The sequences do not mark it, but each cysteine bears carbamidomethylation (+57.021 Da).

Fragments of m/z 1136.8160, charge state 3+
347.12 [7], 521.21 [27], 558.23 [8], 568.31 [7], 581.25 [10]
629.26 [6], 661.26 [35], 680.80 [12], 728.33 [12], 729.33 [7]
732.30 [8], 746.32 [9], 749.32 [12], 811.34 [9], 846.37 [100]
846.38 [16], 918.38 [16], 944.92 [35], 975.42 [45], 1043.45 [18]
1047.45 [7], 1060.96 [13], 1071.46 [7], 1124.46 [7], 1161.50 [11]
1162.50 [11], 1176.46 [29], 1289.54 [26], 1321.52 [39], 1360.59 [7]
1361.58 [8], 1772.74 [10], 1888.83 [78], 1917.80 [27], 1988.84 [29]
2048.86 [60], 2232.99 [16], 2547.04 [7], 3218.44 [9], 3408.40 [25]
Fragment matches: internal-CW 347.12 | y4+ 521.21 | internal-PTAQAV 568.31 | y9++ 581.25 | y10++ 661.26 | b6+ 732.30 | y12++ 746.32 | y6+ 749.32 | y7+ 846.38 | b7+ 918.38 | y16++ 944.92 | y8+ 975.42 | y9+ 1161.50 | y9+ 13C 1162.50 | b9+ 1176.46 | b10+ 1289.54 | y10+ 1321.52 | b11+ 1360.59 | b11+ 13C 1361.58 | b15-NH3+ 1772.74 | y16+ 1888.83 | b16+ 1917.80 | b17+ 1988.84 | y17+ 2048.86 | y19+ 2232.99
Proposed peptide: QCLDSQWEELACPTAQAVCWEPDICGER (very strong, 99%)
Precursor error: -1.6 ppm | Explained intensity: 70% | Bonds covered: 14 of 27

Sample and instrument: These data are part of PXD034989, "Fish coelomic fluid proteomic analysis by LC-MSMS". Protein digestion was performed with trypsin. The mass spectrometer was timsTOF Pro.